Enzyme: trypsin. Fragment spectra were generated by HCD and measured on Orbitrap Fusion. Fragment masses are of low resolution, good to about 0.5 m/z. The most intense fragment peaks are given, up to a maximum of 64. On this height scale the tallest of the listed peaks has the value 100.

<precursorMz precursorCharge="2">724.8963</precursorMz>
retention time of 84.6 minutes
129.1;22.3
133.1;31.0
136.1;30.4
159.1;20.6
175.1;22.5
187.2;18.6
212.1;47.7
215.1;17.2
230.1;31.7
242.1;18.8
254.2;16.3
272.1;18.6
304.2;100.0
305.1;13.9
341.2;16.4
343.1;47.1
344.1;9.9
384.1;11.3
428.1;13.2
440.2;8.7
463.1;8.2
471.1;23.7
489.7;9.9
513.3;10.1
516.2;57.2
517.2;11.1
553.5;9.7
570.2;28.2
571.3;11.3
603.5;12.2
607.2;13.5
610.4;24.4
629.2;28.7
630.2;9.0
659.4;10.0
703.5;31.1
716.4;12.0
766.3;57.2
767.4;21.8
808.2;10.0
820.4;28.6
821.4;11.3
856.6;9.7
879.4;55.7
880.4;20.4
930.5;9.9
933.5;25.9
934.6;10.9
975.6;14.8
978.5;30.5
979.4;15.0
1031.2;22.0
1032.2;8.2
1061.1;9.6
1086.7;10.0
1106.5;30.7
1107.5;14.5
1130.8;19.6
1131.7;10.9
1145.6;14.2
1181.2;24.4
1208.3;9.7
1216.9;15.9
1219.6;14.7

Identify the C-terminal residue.
R = arginine.

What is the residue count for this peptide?
A total of 12 residues.

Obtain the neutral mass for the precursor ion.
1447.778 Da, calculated as (m/z − 1.00728) × 2.

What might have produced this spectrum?
[+43.0058]-SVLQVLHIPDER (prob. 0.90)

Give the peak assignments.
- y1, 175.1
- b2-H2O, 212.1
- b2, 230.1
- y2, 304.2
- b3, 343.1
- y7²⁺, 440.2
- b4, 471.1
- y8²⁺, 489.7
- y4, 516.2
- y4 13C, 517.2
- b5, 570.2
- b5 13C, 571.3
- y10²⁺, 610.4
- y5, 629.2
- y5 13C, 630.2
- y6, 766.3
- y6 13C, 767.4
- b7, 820.4
- b7 13C, 821.4
- y7, 879.4
- y7 13C, 880.4
- b8, 933.5
- b8 13C, 934.6
- y8, 978.5
- y8 13C, 979.4
- y9, 1106.5
- y9 13C, 1107.5
- b10, 1145.6
- y10, 1219.6

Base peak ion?
m/z 304.2, ion y2, the last 2 residues (ER), charge 1+.

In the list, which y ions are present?
y1, y2, y4, y5, y6, y7, y8, y9 and y10.

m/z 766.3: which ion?
The peak at m/z 766.3 comes from y6, that is, the last 6 residues (HIPDER), charge 1+.

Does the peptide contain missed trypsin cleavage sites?
There are none.